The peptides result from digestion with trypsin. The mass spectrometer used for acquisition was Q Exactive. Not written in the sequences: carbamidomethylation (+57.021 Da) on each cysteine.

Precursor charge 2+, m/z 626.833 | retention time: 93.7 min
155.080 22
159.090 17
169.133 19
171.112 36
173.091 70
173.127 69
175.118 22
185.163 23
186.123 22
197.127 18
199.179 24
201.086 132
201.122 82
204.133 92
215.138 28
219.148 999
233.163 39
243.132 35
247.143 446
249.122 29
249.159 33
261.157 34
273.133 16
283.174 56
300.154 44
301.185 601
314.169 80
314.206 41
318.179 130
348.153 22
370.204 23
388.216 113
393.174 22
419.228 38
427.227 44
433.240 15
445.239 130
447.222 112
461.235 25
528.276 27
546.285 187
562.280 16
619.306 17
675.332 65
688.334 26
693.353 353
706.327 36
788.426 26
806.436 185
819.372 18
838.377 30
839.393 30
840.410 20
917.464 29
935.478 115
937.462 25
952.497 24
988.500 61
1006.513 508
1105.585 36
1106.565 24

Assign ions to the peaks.
y2: 204.133
y3: 301.185
y4: 388.216
y5: 445.239
y6: 546.285
y7: 693.353
y8: 806.436
y9: 935.478
y10: 1006.513
y11: 1105.585
b2: 247.143
b3: 318.179
b4: 447.222
y2-H2O: 186.123
y3-H2O: 283.174
y4-H2O: 370.204
y5-H2O: 427.227
y6-H2O: 528.276
y8-H2O: 788.426
y9-H2O: 917.464
y10-H2O: 988.500
a2: 219.148
a4: 419.228
internal PG: 155.080
internal VA: 171.112
internal AE-CO: 173.091
internal AE: 201.086
internal EI-CO: 215.138
internal IF-CO: 233.163
internal EI: 243.132
internal FT: 249.122
internal IF: 261.157
internal VAE: 300.154
internal AEI: 314.169
internal FTGS: 393.174
internal AEIF: 461.235

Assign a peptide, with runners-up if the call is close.
FVAEIFTGSPGK
Estimated confidence: 99%

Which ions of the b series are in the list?
b2, b3 and b4.

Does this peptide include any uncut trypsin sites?
None were missed.

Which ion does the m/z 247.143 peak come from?
The signal at m/z 247.143 is annotated b2: the first 2 residues (FV), charge 1+.